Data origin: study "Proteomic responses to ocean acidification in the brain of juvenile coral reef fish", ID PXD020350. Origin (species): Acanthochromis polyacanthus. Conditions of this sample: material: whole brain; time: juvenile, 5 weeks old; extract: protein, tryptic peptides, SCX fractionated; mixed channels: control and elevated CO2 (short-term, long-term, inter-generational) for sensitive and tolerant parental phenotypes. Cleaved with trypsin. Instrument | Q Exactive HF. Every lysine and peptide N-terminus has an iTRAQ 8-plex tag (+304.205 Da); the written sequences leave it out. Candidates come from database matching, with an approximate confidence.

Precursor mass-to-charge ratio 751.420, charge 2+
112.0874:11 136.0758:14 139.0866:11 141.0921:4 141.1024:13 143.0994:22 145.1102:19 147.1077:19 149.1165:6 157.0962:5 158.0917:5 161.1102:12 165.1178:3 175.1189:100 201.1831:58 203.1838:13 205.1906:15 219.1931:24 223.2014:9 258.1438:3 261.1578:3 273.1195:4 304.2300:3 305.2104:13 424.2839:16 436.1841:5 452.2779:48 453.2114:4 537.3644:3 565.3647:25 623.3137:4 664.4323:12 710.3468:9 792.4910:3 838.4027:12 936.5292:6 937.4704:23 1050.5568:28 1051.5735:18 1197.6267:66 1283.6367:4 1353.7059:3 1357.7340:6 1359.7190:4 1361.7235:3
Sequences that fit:
1. FLVQSGIYDR (prob. 99%)
Mods: only the fixed ones
Monoisotopic mass: 1500.8243 Da
Intensity explained: 49%
Protein match: Succinate-semialdehyde dehydrogenase (A0A3Q1EYE5)
Residues: 301-310
Species: Acanthochromis polyacanthus
Order taken from the database: G6-I7, Y8-D9
Ions assigned: imm. R-NH3 (112.0874), imm. Y (136.0758), y1-NH3 (158.0917), y1 (175.1189), internal SGI (258.1438), y2-NH3 (273.1195), intact tag (305.2104), a1 (424.2839), y3-NH3 (436.1841), b1 (452.2779), y3 (453.2114), a2 (537.3644), b2 (565.3647), y5 (623.3137), b3 (664.4323), y6 (710.3468), b4 (792.4910), y7 (838.4027), y8 (937.4704), y9 (1050.5568)